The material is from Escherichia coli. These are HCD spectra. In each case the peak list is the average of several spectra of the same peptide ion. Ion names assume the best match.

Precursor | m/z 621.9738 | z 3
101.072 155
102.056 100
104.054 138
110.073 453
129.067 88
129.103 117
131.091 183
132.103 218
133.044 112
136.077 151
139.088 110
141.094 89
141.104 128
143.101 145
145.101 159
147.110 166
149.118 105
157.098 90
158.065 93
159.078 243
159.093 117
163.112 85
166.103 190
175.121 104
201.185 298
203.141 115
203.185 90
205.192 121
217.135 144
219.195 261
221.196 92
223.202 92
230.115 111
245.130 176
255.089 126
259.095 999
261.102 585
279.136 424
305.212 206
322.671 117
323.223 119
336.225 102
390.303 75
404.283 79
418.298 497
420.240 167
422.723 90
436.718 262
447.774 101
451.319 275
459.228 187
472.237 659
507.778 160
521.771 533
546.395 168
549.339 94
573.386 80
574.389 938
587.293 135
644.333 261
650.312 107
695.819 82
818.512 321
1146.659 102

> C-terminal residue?
It is leucine or isoleucine (L/I).

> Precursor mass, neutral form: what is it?
1862.900 Da. Working: subtract the proton mass 1.00728 from the m/z, then multiply by 3.

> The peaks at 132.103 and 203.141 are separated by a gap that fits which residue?
gap=71.038; residue=alanine (A); residue mass=71.037

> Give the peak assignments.
104.054 (imm M) | 110.073 (imm H) | 132.103 (y1) | 133.044 (imm C(cam)) | 203.141 (y2) | 230.115 (int(TGA)) | 305.212 (intact tag) | 322.671 (b3 2+) | 420.240 (b1) | 436.718 (b5 2+) | 472.237 (b6 2+) | 521.771 (b7 2+) | 587.293 (b8 2+) | 644.333 (b3) | 695.819 (b10 2+)

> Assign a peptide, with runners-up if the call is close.
(itraq8)-DSHPMAVMC(cam)GITGAL, probability 0.99